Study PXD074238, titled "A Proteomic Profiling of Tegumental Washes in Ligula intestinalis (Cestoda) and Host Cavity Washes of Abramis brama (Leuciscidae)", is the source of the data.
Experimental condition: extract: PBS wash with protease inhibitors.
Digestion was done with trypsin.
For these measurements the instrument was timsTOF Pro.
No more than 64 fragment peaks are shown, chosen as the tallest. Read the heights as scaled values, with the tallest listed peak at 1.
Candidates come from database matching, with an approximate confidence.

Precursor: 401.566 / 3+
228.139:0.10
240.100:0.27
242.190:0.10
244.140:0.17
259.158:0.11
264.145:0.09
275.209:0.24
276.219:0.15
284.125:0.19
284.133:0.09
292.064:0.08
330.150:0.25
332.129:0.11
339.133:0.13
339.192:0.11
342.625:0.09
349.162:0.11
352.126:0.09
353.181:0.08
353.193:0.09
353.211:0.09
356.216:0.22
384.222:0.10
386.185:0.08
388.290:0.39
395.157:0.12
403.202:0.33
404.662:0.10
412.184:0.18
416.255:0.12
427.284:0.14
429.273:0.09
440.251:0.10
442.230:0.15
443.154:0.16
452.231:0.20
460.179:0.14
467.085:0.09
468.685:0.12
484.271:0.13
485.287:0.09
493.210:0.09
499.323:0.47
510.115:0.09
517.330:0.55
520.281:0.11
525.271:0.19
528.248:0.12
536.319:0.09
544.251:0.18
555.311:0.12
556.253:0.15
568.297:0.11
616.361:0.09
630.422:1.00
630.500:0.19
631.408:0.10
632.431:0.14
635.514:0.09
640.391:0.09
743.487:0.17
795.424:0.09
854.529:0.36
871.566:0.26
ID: MAEQILELKK - confident, 99%
Modified residues: none
Formula: C53H95N13O16S
Matched intensity: 43%
Bonds covered: 7 of 9
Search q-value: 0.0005
Neutral mass: 1201.676 Da
Identified fragments:
y(2)	275.209
y(3)	388.290
y(4)	517.330
y(5)	630.422
y(7)	871.566
y(9)++	536.319
b(3)	332.129
b(4)	460.179
y(4)-H2O	499.323
y(7)-NH3	854.529
y(7)-H2O++	427.284
b(4)-NH3	443.154
b(5)-NH3	556.253
b(9)-NH3++	520.281
int(ILE)	356.216
int(AEQI)	442.230